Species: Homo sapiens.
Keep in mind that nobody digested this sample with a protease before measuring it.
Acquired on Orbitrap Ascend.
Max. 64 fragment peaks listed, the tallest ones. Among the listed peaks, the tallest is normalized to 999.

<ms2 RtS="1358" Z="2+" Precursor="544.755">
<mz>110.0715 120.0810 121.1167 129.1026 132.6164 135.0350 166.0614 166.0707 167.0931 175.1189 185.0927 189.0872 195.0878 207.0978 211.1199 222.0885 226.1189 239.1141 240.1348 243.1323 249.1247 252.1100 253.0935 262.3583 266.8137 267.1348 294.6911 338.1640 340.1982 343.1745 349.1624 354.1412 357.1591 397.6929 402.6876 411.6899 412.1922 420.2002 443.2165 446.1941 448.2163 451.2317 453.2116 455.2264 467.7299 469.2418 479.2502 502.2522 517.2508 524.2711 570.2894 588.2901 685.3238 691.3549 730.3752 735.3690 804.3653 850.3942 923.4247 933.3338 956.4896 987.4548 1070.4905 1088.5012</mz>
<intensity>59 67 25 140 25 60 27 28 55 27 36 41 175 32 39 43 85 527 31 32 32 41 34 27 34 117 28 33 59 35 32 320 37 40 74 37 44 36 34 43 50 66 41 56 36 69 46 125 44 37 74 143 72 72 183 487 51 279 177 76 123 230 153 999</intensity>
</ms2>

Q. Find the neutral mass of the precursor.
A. 1087.495 Da, found by subtracting 1.00728 from the m/z and multiplying the difference by 2.

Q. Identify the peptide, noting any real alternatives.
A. THDPNKETF (prob. 99%)

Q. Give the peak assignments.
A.
- 110.0715: imm. H
- 120.0810: imm. F
- 211.1199: a2+
- 239.1141: b2+
- 249.1247: y2-H2O+
- 253.0935: int HD
- 267.1348: y2+
- 338.1640: b6-H2O++
- 340.1982: int PNK
- 354.1412: b3+
- 402.6876: b7-H2O++
- 411.6899: b7++
- 453.2116: b8-H2O++
- 455.2264: int DPNK
- 469.2418: int PNKE
- 524.2711: y4+
- 570.2894: int PNKET
- 735.3690: y6+
- 804.3653: b7-H2O+
- 850.3942: y7+
- 923.4247: b8+
- 987.4548: y8+
- 1088.5012: precursor+

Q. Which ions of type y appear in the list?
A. y2, y4, y6, y7 and y8.

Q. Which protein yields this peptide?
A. Zinc finger protein PLAG1 (PLAG1, Q6DJT9), residues 113 to 121.